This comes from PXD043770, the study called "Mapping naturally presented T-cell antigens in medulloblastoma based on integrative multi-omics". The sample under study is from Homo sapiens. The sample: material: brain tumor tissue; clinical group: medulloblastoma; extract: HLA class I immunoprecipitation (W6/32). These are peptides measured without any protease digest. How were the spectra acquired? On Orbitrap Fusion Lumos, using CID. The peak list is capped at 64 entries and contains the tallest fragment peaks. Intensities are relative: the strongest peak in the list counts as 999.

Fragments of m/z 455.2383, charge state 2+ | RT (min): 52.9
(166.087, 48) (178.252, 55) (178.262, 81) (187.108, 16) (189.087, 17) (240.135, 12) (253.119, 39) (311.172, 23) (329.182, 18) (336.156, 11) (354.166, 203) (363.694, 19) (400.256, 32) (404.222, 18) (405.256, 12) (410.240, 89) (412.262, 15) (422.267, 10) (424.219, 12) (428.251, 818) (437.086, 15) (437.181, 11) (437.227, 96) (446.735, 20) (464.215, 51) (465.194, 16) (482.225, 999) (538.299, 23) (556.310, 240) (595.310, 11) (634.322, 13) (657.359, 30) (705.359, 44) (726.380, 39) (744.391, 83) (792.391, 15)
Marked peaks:
* 166.09 = y1 +F
* 253.12 = y2 +S
* 354.17 = y3 +T
* 482.23 = y4 +Q
* 595.31 = y5 +I
* 187.11 = b2 +VS
* 428.25 = b5 +AGI
* 556.31 = b6 +Q
* 657.36 = b7 +T
* 744.39 = b8 +S
* 336.16 = y3-H2O
* 464.22 = y4-H2O
* 465.19 = y4-NH3
* 634.32 = y6-H2O
* 705.36 = y7-H2O
* 792.39 = y8-H2O
* 240.14 = b3-H2O
* 410.24 = b5-H2O
* 538.30 = b6-H2O
* 726.38 = b8-H2O
* 400.26 = a5
* 189.09 = internal TS
* 329.18 = internal SAGI
Sequence: VSAGIQTSF (0.99)
Modifications: none
Molecular formula: C40H64N10O14
Precursor mass error: +1.9 ppm
Backbone bonds with an ion: 6 of 8
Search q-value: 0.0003
Protein: Probable ATP-dependent RNA helicase DDX5 (DDX5, P17844)
Residues: 550-558
Protein's organism: Homo sapiens
Residues whose order the peaks leave open: V1-S2, A3-G4